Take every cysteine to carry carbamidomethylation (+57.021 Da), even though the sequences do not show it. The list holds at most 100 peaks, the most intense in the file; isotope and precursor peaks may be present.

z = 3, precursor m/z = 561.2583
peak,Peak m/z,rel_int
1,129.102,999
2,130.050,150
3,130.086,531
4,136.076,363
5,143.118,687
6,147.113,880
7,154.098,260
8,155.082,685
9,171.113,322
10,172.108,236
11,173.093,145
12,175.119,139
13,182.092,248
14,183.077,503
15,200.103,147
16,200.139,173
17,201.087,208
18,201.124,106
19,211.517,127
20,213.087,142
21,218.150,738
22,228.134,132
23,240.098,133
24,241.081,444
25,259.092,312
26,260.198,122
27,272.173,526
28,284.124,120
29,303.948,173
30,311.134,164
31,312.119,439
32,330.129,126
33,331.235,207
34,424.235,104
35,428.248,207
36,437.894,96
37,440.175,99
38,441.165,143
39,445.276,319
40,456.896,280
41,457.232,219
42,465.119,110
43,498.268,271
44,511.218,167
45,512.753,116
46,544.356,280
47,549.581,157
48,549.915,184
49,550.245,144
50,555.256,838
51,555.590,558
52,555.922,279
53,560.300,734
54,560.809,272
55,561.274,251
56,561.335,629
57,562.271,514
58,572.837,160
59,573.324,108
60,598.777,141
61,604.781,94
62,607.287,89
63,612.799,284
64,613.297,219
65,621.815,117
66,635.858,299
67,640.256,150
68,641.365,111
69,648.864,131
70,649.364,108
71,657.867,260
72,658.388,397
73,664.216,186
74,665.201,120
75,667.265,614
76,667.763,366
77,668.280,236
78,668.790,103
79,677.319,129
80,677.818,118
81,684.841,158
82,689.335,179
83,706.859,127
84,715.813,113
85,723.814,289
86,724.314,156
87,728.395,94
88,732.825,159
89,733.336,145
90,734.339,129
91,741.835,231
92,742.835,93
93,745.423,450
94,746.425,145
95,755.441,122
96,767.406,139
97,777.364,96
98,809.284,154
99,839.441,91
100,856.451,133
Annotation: 129.102 is y1-H2O | 130.086 is y1-NH3 | 147.113 is y1 | 172.108 is a2 | 173.093 is internal-AE-CO | 182.092 is b2-H2O | 183.077 is b2-NH3 | 200.103 is b2 | 200.139 is y2-H2O | 201.087 is internal-AE | 201.124 is y2-NH3 | 218.150 is y2 | 228.134 is internal-NL | 241.081 is internal-EE-H2O | 259.092 is internal-EE | 311.134 is b3-H2O | 312.119 is b3-NH3 | 330.129 is internal-AEE | 331.235 is y3 | 428.248 is y4-NH3 | 440.175 is b4-H2O | 441.165 is b4-NH3 | 445.276 is y4 | 511.218 is b5-H2O | 512.753 is y9 2+ | 544.356 is y5 | 555.256 is precursor-H2O 3+ | 555.590 is precursor-H2O 3+ isotope | 555.922 is precursor-H2O 3+ 2nd isotope | 612.799 is y11 2+ | 613.297 is y11 2+ isotope | 640.256 is b6-H2O | 641.365 is y6-NH3 | 658.388 is y6 | 668.790 is y12-NH3 2+ | 677.319 is y12 2+ | 677.818 is y12 2+ isotope | 728.395 is y7-NH3 | 732.825 is y13-H2O 2+ | 733.336 is y13-NH3 2+ | 741.835 is y13 2+ | 745.423 is y7 | 746.425 is y7 isotope | 777.364 is y14 2+ | 809.284 is b7 | 856.451 is y8-NH3
Interpretation: QAEEAEEQSNVNLAK and a sodium ion in place of a proton (+21.982 Da), position not fixed by the fragments
How sure: very likely, 90%
Lower-ranked matches: none found
Measured neutral mass: 1680.753 Da

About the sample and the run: The material is from Mus musculus. Proteins were subjected to digestion with trypsin. Instrument: Q Exactive HF (fragmentation by HCD).